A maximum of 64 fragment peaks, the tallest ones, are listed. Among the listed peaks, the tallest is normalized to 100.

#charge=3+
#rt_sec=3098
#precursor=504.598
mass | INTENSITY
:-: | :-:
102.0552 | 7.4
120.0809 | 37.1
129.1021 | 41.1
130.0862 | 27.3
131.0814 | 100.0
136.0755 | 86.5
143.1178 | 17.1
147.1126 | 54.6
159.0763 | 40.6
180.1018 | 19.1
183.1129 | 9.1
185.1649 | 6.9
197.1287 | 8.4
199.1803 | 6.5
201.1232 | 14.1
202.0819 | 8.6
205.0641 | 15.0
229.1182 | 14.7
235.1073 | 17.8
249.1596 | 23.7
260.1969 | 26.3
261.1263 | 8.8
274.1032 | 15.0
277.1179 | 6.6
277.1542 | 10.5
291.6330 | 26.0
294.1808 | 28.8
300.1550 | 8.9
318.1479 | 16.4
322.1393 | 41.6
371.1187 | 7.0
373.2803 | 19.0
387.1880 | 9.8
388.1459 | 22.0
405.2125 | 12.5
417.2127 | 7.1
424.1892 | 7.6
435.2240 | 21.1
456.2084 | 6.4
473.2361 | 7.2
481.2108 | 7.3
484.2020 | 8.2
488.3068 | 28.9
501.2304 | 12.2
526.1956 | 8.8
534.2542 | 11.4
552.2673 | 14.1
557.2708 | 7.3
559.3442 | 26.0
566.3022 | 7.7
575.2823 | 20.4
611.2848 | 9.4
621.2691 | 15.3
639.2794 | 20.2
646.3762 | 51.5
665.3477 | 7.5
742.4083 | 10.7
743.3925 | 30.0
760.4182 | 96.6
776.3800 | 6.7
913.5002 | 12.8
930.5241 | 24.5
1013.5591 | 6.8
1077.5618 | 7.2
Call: SAYLM(ox)GLNSADLLK
Estimated probability: 0.99
Could also be: -
Molecular formula: C66H110N16O22S; Monoisotopic mass: 1510.7701 Da; Backbone bonds with an ion: 12 of 13; Observed mass: 1510.772 Da; Residues whose order the peaks leave open: S1-A2
Peak labels:
y1: 147.1126
y2: 260.1969
y3: 373.2803
y4: 488.3068
y5: 559.3442
y6: 646.3762
y7: 760.4182
y9: 930.5241
y10: 1077.5618
b2: 159.0763
b3: 322.1393
b4: 435.2240
b6: 639.2794
y1-H2O: 129.1021
y1-NH3: 130.0862
y7-H2O: 742.4083
y7-NH3: 743.3925
y9-NH3: 913.5002
y10-CH4SO: 1013.5591
b4-H2O: 417.2127
b6-CH4SO: 575.2823
b6-H2O: 621.2691
a2: 131.0814
a6: 611.2848
DL-CO internal: 201.1232
NS internal: 202.0819
M(ox)G internal: 205.0641
DL internal: 229.1182
AY internal: 235.1073
YL-CO internal: 249.1596
LM(ox) internal: 261.1263
SAD internal: 274.1032
YL internal: 277.1542
ADL internal: 300.1550
LM(ox)G internal: 318.1479
SADL internal: 387.1880
NSAD internal: 388.1459
YLM(ox) internal: 424.1892
YLM(ox)G internal: 481.2108
Y immonium: 136.0755

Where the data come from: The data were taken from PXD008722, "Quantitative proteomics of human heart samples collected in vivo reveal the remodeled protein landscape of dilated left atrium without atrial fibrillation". Sample from Homo sapiens. Sample details: material: right atrium biopsy; clinical group: mitral valve regurgitation; fraction: 1. The enzyme used for digestion was trypsin. Acquisition: HCD on Q Exactive.